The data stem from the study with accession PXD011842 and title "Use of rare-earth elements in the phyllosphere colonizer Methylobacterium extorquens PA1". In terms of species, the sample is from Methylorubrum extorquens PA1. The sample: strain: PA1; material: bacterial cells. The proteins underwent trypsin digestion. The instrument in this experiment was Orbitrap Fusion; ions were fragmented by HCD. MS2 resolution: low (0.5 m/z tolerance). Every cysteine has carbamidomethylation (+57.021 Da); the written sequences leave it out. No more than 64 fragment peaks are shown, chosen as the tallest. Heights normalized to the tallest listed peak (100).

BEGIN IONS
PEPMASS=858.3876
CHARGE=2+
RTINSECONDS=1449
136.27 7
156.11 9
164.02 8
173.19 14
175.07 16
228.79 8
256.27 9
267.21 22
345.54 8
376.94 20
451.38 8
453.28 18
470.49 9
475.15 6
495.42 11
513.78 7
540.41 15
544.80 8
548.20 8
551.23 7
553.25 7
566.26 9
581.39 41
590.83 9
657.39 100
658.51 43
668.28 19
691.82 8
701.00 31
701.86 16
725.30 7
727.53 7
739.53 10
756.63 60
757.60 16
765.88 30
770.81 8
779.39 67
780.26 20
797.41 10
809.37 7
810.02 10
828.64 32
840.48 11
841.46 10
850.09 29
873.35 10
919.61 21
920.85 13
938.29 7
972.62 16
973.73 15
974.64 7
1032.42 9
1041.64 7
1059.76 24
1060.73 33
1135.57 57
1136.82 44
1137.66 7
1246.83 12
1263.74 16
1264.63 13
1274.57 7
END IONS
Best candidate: ADEHQSEYVPANAER
ID confidence: very strong
PTMs: none | Formula: C71H106N22O28 | Theoretical neutral mass: 1714.7547 Da | Matched intensity: 52% | Backbone bonds with an ion: 8 of 14 | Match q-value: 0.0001
Annotation: 175.07: y1; 657.39: y6; 756.63: y7; 919.61: y8; 1135.57: y10; 1263.74: y11; 701.00: y12++; 453.28: b4; 581.39: b5; 668.28: b6; 797.41: b7; 1059.76: b9; 739.53: y7-NH3; 779.39: b7-H2O; 1041.64: b9-H2O; 553.25: a5; 136.27: Imm-Y; 658.51: y6 iso1; 757.60: y7 iso1; 780.26: b7-H2O iso1; 1264.63: y11 iso1